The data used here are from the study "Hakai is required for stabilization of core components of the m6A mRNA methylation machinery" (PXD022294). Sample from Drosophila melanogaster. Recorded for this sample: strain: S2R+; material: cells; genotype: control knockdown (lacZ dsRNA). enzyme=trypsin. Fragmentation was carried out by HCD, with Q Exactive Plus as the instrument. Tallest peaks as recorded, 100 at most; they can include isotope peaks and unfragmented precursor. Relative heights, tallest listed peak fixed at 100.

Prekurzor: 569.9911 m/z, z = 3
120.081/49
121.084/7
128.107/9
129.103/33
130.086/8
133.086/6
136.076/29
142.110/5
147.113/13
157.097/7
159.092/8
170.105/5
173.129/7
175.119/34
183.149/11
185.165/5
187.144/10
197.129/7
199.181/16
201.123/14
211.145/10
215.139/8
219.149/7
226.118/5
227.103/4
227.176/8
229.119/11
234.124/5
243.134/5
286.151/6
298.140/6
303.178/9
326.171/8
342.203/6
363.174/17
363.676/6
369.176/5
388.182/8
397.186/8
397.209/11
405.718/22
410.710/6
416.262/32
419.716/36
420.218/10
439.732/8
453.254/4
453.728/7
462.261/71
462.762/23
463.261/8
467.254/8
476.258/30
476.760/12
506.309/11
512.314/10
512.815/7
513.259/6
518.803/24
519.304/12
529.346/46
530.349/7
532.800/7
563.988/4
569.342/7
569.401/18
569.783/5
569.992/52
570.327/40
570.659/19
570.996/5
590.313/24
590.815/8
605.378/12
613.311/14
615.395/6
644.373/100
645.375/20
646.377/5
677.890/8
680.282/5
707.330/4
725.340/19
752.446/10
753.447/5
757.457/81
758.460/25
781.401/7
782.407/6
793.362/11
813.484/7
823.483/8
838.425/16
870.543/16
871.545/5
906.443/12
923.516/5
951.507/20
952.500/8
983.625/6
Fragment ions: y1 +R 175.119, y2 +Q 303.178, y3 +I 416.262, y4 +I 529.346, y5 +D 644.373, y6 +L 757.457, y7 +L 870.543, y8 +L 983.625, b3 +C[Nethylmaleimide]RK 513.259, b5 +PD 725.340, b5^2 363.174, b6 +L 838.425, b6^2 419.716, b7 +L 951.507, b7^2 476.258, b8^2 +L 532.800, b9^2 +D 590.313, y2-17 286.151, y4-17 512.314, b5-18 707.330, b6-18^2 410.710, b7-18^2 467.254, a7 923.516, parent-18^3 563.988, parent^3 569.992, internal LL-28 199.181, internal DL-28 201.123, internal LL 227.176, internal DL 229.119, internal PDL 326.171, internal DLL 342.203, b5^2 isotope 363.676, b6^2 isotope 420.218, b7^2 isotope 476.760, y4 isotope 530.349, parent^3 isotope 570.327, parent^3 2nd isotope 570.659, parent^3 3rd isotope 570.996, b9^2 isotope 590.815, y5 isotope 645.375, y5 2nd isotope 646.377, y6 isotope 758.460, y7 isotope 871.545
Best candidate: C[Nethylmaleimide]RKPDLLLDIIQR (confidence 99%)
PTMs: N-ethylmaleimide on C1
Calculated mass: 1706.9502 Da
Cleavages seen: 9 of 12
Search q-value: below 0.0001
Organism: Drosophila melanogaster
Order not fixed by the main ion series: C1-K3, P4-D5